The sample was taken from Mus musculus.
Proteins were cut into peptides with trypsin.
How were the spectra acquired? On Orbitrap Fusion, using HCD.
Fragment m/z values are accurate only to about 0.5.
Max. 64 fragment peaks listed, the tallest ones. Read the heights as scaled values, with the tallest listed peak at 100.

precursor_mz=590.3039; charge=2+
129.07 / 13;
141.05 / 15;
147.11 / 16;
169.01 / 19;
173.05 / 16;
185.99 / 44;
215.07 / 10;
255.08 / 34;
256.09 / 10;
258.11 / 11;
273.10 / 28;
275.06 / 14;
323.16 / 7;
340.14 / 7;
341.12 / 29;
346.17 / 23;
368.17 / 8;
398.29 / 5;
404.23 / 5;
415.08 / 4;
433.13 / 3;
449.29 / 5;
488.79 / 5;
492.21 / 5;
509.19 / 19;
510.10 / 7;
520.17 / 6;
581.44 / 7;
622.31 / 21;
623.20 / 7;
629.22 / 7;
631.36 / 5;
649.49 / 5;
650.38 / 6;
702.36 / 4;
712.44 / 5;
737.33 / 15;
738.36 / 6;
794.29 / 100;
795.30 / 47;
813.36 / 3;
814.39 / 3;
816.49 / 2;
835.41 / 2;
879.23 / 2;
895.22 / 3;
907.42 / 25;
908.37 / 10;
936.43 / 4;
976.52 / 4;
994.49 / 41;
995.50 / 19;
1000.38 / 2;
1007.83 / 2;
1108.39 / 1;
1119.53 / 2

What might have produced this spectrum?
- ANSLGDLYAQK | very strong, 99%

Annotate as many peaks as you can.
129.07 -> y(1)-H2O+, 147.11 -> y(1)+, 169.01 -> b(2)-NH3+, 185.99 -> b(2)+, 255.08 -> b(3)-H2O+, 258.11 -> y(2)-NH3+, 273.10 -> b(3)+, 275.06 -> y(2)+, 346.17 -> y(3)+, 368.17 -> b(4)-H2O+, 492.21 -> y(4)-NH3+, 509.19 -> y(4)+, 510.10 -> y(4)+ 13C, 581.44 -> precursor-H2O++, 622.31 -> y(5)+, 623.20 -> y(5)+ 13C, 737.33 -> y(6)+, 738.36 -> y(6)+ 13C, 794.29 -> y(7)+, 795.30 -> y(7)+ 13C, 907.42 -> y(8)+, 908.37 -> y(8)+ 13C, 976.52 -> y(9)-H2O+, 994.49 -> y(9)+, 995.50 -> y(9)+ 13C

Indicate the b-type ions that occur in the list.
b2 and b3.

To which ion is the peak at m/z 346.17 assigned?
m/z 346.17 represents y(3)+, namely the last 3 residues (AQK), charge 1+.